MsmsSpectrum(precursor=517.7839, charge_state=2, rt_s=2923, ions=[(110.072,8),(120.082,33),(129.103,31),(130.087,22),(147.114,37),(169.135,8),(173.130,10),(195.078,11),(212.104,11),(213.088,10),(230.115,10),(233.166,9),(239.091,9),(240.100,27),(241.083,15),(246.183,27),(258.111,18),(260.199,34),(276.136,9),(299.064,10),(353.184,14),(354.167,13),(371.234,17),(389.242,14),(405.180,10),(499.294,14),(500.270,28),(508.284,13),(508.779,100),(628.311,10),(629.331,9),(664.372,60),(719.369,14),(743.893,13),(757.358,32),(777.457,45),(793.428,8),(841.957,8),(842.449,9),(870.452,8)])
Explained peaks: {"147.114": "y1", "260.199": "y2", "389.242": "y3", "664.372": "y5", "777.457": "y6", "258.111": "b2", "129.103": "y1-H2O", "130.087": "y1-NH3", "371.234": "y3-H2O", "499.294": "y4-H2O", "500.270": "y4-NH3", "240.100": "b2-H2O", "241.083": "b2-NH3", "353.184": "b3-H2O", "354.167": "b3-NH3", "628.311": "b5-H2O", "757.358": "b6-H2O", "230.115": "a2", "508.779": "precursor-H2O(2+)", "276.136": "int FQ", "405.180": "int FQE", "120.082": "F immonium"}
Possible sequences:
- Q[Deamidated]QLFQELK: uncertain
- QQ[Deamidated]LFQELK: outside chance
Same sequence; the site is what is uncertain.
Taxon: Homo sapiens; Precursor neutral mass: 1033.553 Da

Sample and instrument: Organism: Homo sapiens. Digestion was done with trypsin. MS/MS fragmentation: HCD.